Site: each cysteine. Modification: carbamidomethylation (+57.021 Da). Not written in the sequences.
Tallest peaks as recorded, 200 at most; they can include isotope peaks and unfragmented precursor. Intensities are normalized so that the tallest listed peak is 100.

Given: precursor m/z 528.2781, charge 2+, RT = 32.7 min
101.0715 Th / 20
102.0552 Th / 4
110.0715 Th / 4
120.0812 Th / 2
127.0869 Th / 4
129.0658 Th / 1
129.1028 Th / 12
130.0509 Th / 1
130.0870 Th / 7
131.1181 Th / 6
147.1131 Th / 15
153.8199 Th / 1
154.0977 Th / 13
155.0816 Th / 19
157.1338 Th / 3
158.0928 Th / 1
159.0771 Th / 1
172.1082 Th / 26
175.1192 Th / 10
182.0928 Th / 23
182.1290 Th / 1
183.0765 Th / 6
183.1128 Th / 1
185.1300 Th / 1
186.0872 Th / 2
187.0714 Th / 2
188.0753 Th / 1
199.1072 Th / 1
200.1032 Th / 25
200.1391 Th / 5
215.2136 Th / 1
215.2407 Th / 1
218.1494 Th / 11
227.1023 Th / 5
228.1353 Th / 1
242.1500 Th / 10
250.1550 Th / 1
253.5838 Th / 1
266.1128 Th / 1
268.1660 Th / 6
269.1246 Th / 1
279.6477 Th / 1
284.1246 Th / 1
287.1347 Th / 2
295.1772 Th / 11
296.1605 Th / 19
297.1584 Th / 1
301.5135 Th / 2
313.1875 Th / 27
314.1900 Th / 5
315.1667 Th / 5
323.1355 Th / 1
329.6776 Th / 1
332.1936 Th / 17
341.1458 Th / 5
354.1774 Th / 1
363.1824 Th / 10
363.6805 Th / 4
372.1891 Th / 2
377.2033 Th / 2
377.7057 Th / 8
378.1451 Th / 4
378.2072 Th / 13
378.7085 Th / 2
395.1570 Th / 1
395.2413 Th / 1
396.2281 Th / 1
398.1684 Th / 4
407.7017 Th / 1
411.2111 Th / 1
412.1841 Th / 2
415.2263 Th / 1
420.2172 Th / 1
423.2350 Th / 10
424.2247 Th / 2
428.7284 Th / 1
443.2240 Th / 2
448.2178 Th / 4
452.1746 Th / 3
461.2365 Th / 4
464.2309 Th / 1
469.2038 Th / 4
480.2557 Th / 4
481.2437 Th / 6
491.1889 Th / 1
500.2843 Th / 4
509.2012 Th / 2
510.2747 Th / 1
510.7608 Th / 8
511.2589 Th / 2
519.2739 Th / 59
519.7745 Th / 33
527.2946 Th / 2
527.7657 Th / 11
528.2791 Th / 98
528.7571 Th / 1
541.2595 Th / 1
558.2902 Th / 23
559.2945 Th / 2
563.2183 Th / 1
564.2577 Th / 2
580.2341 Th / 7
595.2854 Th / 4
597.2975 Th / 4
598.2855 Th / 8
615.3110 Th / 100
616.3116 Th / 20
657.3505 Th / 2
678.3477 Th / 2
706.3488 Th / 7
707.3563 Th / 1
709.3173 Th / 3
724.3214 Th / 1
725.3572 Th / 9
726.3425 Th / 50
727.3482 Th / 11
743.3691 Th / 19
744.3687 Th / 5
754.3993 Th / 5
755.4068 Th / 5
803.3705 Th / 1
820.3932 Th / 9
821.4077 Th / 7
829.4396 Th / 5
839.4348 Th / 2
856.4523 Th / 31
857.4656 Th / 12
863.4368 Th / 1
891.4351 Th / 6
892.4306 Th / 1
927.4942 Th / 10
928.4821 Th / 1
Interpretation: QALQGPENAK (confidence 0.99)
Molecular formula: C44H74N14O16 | Precursor error: +0.9 ppm | Backbone bonds with an ion: 9 of 9 | Protein match: Queuine tRNA-ribosyltransferase accessory subunit 2 (QTRT2, Q5ZM96) | Location: 413-422 | Neutral mass: 1054.542 Da | Order not fixed by the main ion series: none
Fragment ions: [(101.0715, "a(1)"), (102.0552, "E immonium"), (127.0869, "GP-CO internal"), (129.1028, "y(1)-H2O"), (130.0870, "y(1)-NH3"), (147.1131, "y(1)"), (155.0816, "GP internal"), (157.1338, "AL-CO internal"), (158.0928, "QG-CO internal"), (172.1082, "a(2)"), (182.0928, "b(2)-H2O"), (183.0765, "b(2)-NH3"), (185.1300, "AL internal"), (186.0872, "QG internal"), (199.1072, "PE-CO internal"), (200.1032, "b(2)"), (200.1391, "y(2)-H2O"), (218.1494, "y(2)"), (227.1023, "PE internal"), (242.1500, "LQ internal"), (266.1128, "GPE-H2O internal"), (279.6477, "y(5)^2+"), (284.1246, "GPE internal"), (295.1772, "b(3)-H2O"), (296.1605, "b(3)-NH3"), (313.1875, "b(3)"), (314.1900, "b(3) M+1"), (315.1667, "y(3)-NH3"), (323.1355, "PEN-H2O internal"), (332.1936, "y(3)"), (341.1458, "PEN internal"), (363.1824, "y(7)-H2O^2+"), (363.6805, "y(7)-H2O^2+ M+1"), (372.1891, "y(7)^2+"), (396.2281, "LQGP internal"), (398.1684, "GPEN internal"), (412.1841, "QGPE internal"), (420.2172, "y(8)-NH3^2+"), (423.2350, "b(4)-H2O"), (424.2247, "b(4)-NH3"), (428.7284, "y(8)^2+"), (443.2240, "y(4)-H2O"), (461.2365, "y(4)"), (480.2557, "b(5)-H2O"), (481.2437, "b(5)-NH3"), (519.2739, "prec-H2O^2+"), (519.7745, "prec-H2O^2+ M+1"), (528.2791, "prec^2+"), (541.2595, "y(5)-NH3"), (558.2902, "y(5)"), (559.2945, "y(5) M+1"), (597.2975, "y(6)-H2O"), (598.2855, "y(6)-NH3"), (615.3110, "y(6)"), (616.3116, "y(6) M+1"), (706.3488, "b(7)-H2O"), (707.3563, "b(7)-H2O M+1"), (725.3572, "y(7)-H2O"), (726.3425, "y(7)-NH3"), (727.3482, "y(7)-NH3 M+1"), (743.3691, "y(7)"), (744.3687, "y(7) M+1"), (820.3932, "b(8)-H2O"), (839.4348, "y(8)-NH3"), (856.4523, "y(8)"), (891.4351, "b(9)-H2O"), (892.4306, "b(9)-H2O M+1"), (927.4942, "y(9)")]

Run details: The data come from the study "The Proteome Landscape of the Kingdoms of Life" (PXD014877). Sample details: organism: Gallus gallus; fraction: high-pH fraction 7. The peptides come from proteins digested with trypsin. Tandem mass spectra were obtained on Q Exactive by means of HCD fragmentation.